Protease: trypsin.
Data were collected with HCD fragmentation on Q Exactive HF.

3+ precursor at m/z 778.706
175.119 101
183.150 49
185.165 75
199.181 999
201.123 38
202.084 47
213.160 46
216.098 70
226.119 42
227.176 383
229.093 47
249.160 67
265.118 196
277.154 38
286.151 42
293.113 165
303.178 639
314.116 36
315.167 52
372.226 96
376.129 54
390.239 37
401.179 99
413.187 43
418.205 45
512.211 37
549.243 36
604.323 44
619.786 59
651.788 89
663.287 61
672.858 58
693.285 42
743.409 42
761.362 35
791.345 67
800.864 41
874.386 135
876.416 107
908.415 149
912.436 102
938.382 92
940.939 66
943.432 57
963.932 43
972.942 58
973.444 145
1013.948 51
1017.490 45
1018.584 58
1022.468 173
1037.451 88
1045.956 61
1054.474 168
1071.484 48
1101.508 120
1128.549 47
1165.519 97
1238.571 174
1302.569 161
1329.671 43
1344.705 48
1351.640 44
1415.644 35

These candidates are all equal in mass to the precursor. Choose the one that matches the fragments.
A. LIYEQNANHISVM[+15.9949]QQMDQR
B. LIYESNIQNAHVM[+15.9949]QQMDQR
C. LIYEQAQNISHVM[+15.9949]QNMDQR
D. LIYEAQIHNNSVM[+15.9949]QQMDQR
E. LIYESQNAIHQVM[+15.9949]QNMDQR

(E)
b and y ions with a match: 9 for A, 9 for B, 13 for C, 9 for D and 18 for E.

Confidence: very strong
Fragment annotation: 175.119 is y1; 199.181 is a2; 216.098 is int SQ; 227.176 is b2; 249.160 is int IY-CO; 265.118 is int YE-CO; 277.154 is int IY; 286.151 is y2-NH3; 293.113 is int YE; 303.178 is y2; 372.226 is b3-H2O; 390.239 is b3; 401.179 is y3-NH3; 418.205 is y3; 549.243 is y4; 619.786 is y10-CH4SO++; 651.788 is y10++; 663.287 is y5; 791.345 is y6; 800.864 is y13++; 874.386 is y7-CH4SO; 876.416 is y15-CH4SO++; 908.415 is y15++; 938.382 is y7; 940.939 is y16-CH4SO++; 963.932 is y16-H2O++; 972.942 is y16++; 1022.468 is y17-CH4SO++; 1037.451 is y8; 1045.956 is y17-NH3++; 1054.474 is y17++; 1071.484 is b18-H2O++; 1101.508 is y9-CH4SO; 1165.519 is y9; 1238.571 is y10-CH4SO; 1302.569 is y10; 1415.644 is y11